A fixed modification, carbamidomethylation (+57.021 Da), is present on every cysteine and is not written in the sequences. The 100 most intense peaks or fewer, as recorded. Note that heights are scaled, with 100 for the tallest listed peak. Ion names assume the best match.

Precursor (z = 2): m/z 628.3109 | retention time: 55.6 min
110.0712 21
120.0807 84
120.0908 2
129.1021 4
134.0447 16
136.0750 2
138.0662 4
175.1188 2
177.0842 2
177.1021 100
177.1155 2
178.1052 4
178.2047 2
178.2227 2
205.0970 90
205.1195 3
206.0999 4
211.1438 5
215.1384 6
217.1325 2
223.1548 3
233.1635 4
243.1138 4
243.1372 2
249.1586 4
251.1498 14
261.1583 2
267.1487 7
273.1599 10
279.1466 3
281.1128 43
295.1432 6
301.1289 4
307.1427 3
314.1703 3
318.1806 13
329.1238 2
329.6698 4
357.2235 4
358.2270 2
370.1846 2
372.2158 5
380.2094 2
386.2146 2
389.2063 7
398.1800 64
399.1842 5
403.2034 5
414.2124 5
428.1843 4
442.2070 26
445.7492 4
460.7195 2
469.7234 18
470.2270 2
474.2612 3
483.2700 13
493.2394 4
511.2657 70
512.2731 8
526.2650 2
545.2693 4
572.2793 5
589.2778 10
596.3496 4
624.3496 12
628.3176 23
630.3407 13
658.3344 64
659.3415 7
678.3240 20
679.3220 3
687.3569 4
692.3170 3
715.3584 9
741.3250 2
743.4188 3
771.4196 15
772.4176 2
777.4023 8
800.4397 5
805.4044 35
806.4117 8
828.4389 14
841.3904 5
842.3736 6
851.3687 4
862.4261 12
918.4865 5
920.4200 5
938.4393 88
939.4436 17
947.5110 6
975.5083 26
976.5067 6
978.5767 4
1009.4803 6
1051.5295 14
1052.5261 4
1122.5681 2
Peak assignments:
y1	134.0447
y2	281.1128
y3	428.1843
y5	678.3240
y6	841.3904
y7	938.4393
y7^2	469.7234
y8	1051.5295
y8^2	526.2650
b2	205.0970
b3	318.1806
b6	715.3584
b7	828.4389
b8	975.5083
b9	1122.5681
y7-18^2	460.7195
a2	177.1021
a6	687.3569
a7	800.4397
a8	947.5110
precursor^2	628.3176
internal-LP	211.1438
internal-HI-28	223.1548
internal-FL-28	233.1635
internal-HI	251.1498
internal-FL	261.1583
internal-FF-28	267.1487
internal-FF	295.1432
internal-YH	301.1289
internal-PYH	398.1800
internal-YHI	414.2124
internal-LPYH	511.2657
internal-PYHIF	658.3344
internal-PYHIFF	805.4044
Imm-H	110.0712
Imm-F	120.0807
Imm-Y	136.0750
a2 iso1	178.1052
b2 iso1	206.0999
internal-PYH iso1	399.1842
y7^2 iso1	470.2270
internal-LPYH iso1	512.2731
internal-PYHIF iso1	659.3415
y5 iso1	679.3220
internal-PYHIFF iso1	806.4117
y7 iso1	939.4436
b8 iso1	976.5067
y8 iso1	1052.5261
Candidates:
1. GFLPYHIFFD (prob. 99%)
Modifications: none
Elemental formula: C65H82N12O14
Mass error: -0.1 ppm
Cleavages seen: 8 of 9
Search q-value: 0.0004
Specificity: one end was not made by the enzyme

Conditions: Sample conditions: run type: standard; material: synthetic tryptic peptide pool. These are HCD spectra acquired on Orbitrap Fusion ETD. No biological sample was used; the peptides were synthesised.